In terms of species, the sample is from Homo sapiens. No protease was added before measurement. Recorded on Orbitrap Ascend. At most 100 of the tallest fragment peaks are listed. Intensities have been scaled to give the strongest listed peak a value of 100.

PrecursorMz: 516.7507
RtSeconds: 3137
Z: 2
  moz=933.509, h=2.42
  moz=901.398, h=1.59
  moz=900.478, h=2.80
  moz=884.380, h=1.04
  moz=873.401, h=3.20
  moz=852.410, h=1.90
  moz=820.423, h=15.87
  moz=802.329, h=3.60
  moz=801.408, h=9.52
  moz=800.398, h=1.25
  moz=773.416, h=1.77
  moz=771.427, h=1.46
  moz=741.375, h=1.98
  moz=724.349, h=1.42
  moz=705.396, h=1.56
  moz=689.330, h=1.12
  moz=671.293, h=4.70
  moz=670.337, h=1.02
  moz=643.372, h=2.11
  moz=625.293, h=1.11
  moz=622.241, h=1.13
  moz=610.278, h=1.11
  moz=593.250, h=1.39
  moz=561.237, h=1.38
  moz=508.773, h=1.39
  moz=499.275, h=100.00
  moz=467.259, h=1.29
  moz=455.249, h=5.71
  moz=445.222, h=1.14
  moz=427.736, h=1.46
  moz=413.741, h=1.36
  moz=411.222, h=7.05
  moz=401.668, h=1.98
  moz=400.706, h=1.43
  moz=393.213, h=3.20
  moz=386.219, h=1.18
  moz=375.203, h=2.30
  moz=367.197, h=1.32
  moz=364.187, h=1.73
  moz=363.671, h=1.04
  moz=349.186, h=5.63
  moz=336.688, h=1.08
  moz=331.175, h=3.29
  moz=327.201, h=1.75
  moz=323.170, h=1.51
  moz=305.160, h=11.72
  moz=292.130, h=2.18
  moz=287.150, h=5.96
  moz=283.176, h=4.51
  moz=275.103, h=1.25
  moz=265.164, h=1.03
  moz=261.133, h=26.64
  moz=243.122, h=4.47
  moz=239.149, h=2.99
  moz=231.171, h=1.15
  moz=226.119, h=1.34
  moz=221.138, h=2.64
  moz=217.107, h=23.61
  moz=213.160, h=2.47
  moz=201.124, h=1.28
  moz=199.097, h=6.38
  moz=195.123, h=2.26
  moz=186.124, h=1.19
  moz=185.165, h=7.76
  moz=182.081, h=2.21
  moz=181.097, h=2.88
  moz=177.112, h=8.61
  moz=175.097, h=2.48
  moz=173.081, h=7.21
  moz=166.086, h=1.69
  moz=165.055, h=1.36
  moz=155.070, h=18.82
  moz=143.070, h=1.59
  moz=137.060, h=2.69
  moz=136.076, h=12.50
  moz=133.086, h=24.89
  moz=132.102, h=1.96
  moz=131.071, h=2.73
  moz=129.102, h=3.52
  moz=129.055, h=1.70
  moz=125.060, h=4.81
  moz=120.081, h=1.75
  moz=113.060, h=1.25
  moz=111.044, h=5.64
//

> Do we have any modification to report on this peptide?
No modifications to list.

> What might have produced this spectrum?
YQQNHMVL [99%]

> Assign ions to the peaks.
m/z 132.10: y1
m/z 136.08: imm(Y)
m/z 213.16: y2-H2O
m/z 231.17: y2
m/z 275.10: b2-NH3
m/z 292.13: b2
m/z 401.67: b6 2+
m/z 499.28: y4
m/z 671.29: b5
m/z 724.35: y6-NH3
m/z 741.38: y6
m/z 802.33: b6
m/z 852.41: y7-NH3
m/z 873.40: a7
m/z 884.38: b7-NH3
m/z 901.40: b7

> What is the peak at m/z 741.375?
Ion y6 is the peak at m/z 741.375: the last 6 residues (QNHMVL), charge 1+.

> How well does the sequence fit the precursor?
The deviation from the calculated m/z of 516.7502 is +1.0 ppm.